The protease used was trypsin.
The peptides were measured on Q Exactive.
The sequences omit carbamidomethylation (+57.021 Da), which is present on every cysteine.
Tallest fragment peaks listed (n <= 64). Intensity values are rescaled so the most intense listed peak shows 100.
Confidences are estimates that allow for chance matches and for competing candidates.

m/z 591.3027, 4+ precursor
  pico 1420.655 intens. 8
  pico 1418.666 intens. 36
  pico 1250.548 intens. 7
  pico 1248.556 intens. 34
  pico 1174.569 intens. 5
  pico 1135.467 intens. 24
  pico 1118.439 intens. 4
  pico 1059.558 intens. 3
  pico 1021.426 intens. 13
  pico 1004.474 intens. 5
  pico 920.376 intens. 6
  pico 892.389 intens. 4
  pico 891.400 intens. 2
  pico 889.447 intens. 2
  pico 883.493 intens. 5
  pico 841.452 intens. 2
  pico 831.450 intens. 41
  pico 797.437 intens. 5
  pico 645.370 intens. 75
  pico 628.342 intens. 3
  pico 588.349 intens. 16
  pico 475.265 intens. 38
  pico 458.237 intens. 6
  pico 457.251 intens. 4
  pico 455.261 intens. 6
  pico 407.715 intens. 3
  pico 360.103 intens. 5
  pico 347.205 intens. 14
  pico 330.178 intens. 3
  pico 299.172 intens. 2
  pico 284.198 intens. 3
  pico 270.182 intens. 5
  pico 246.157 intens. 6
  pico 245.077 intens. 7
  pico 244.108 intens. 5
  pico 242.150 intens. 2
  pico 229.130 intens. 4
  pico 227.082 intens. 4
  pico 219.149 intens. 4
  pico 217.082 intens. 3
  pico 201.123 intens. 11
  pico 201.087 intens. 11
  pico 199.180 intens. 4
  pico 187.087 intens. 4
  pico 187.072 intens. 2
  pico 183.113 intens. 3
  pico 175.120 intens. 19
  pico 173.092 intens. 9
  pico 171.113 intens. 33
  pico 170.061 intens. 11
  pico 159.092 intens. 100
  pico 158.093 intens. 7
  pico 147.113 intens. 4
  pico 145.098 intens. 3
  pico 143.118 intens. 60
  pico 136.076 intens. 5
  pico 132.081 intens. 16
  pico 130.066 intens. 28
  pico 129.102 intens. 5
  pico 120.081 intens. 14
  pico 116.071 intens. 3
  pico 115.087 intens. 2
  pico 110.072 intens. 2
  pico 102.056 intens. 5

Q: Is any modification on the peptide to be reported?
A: No, nothing to report.

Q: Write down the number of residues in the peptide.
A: Length: 21 residues.

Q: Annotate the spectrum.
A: 175.12 (y1 +R), 246.16 (y2 +A), 347.21 (y3 +T), 475.27 (y4 +Q), 588.35 (y5 +I), 645.37 (y6 +G), 831.45 (y7 +W), 171.11 (b2 +AV), 284.20 (b3 +L), 841.45 (b8), 1059.56 (b10 +FA), 1418.67 (b13 +DED), 158.09 (y1-NH3), 229.13 (y2-NH3), 330.18 (y3-NH3), 457.25 (y4-H2O), 458.24 (y4-NH3), 628.34 (y6-NH3), 407.72 (y7-NH3++), 143.12 (a2), 145.10 (internal-TA-CO), 173.09 (internal-TA), 187.07 (internal-AD), 217.08 (internal-DE-CO), 242.15 (internal-IQ), 244.11 (internal-WG), 245.08 (internal-DE), 299.17 (internal-GIQ), 360.10 (internal-DED), 102.06 (imm. E), 120.08 (imm. F), 159.09 (imm. W)

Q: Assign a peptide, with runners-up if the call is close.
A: AVLNTARDFADEDIWGIQTAR [confident, 99%]